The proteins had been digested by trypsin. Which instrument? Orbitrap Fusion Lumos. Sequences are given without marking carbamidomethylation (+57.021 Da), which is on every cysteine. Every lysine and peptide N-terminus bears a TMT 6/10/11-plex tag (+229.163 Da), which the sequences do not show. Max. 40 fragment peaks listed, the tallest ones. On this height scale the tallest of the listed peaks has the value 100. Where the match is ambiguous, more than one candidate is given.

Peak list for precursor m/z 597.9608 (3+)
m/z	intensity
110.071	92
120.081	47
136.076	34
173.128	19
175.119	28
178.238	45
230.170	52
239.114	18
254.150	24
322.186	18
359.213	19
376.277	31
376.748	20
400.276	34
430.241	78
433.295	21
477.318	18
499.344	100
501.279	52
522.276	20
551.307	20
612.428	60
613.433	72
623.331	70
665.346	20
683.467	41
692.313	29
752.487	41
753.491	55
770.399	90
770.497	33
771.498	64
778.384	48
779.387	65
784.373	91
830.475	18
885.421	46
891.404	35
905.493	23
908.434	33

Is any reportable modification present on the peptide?
No, none.

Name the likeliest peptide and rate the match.
1) EYFDTHFGPFFR, confident

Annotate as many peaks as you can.
110.071 imm. H | 784.373 b4 | 770.399 y6 | 623.331 y5 | 230.170 whole tag | 120.081 imm. F | 885.421 b5 | 136.076 imm. Y | 175.119 y1 | 522.276 b2 | 359.213 b1 | 322.186 y2

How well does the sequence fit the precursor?
By calculation the m/z is 597.9613, which means an error of -0.8 ppm.

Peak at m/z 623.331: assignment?
m/z: 623.331 | Ion: y5 | Description: the last 5 residues (GPFFR), charge 1+